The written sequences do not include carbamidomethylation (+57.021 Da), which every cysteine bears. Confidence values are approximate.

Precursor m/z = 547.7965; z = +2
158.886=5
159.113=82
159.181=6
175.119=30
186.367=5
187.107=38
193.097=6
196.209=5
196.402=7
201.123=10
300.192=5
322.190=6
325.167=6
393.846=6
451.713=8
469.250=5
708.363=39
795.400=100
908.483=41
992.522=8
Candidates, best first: {"SVISGLESFR": 0.99}
Modifications: none; Elemental formula: C48H79N13O16; Theoretical neutral mass: 1093.5768 Da; Matched intensity: 84%; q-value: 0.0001; Order not fixed by the main ion series: S1-V2, G5-S8
Explained peaks:
- 159.113: a2
- 175.119: y1
- 187.107: b2
- 201.123: int(IS)
- 300.192: b3
- 322.190: y2
- 708.363: y6
- 795.400: y7
- 908.483: y8

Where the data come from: Origin (species): Caenorhabditis elegans. Recorded for this sample: material: whole worm lysate, RNA bait pulldown; time: gravid adult; medium: NGM plates with E. coli HB101. Cleaved with trypsin. MS used: Q Exactive. Processing: isotope clusters collapsed and converted to charge 1; other peaks left as measured.